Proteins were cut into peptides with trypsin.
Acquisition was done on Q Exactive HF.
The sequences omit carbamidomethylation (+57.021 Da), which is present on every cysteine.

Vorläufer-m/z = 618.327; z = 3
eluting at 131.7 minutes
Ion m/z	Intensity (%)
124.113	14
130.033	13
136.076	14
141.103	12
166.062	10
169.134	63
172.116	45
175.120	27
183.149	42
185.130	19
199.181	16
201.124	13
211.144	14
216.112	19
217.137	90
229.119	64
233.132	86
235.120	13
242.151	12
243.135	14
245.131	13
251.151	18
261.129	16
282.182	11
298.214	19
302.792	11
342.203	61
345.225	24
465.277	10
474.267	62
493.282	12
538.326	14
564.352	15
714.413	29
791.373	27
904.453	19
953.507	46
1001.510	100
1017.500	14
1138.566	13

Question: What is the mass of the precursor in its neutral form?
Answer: Using (m/z − 1.00728) × 3, the mass is 1851.959 Da.

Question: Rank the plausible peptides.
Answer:
- M(+15.99)IVELIHPIAMDEGLR | very strong

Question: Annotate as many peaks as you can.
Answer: y9 = 1001.510; a2 = 233.132; y4 = 474.267; IVE internal = 342.203; y7 = 791.373; y1 = 175.120; y3 = 345.225; y8 = 904.453; b2 = 261.129; b5-CH4SO = 538.326; y10 = 1138.566; PIA internal = 282.182

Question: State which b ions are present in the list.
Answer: b2.